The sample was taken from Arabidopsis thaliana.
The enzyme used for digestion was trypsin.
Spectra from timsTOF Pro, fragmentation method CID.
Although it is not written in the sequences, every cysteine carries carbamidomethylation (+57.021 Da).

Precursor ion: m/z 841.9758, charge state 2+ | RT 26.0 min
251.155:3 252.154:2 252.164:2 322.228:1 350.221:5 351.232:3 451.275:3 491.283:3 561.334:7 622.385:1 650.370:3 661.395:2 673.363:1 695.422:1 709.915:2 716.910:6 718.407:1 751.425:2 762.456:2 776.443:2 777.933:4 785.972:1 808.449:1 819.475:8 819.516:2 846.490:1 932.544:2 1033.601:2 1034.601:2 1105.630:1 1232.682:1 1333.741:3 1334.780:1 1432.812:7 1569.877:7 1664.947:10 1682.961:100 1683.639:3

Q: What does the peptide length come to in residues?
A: The peptide is 16 residues long.

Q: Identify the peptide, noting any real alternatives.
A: IHVTQATLGTGLSKEK - high, 99%

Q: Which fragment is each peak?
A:
1682.961	precursor
819.475	y8
1569.877	y15
1432.812	y14
716.910	y14(2+)
350.221	b3
650.370	b6
251.155	b2
451.275	b4
1333.741	y13
491.283	y4
762.456	y7
932.544	y9
776.443	y15-H2O(2+)
751.425	b7
1034.601	y10+i
1033.601	y10
661.395	y6
846.490	b8-H2O
322.228	a3
1232.682	y12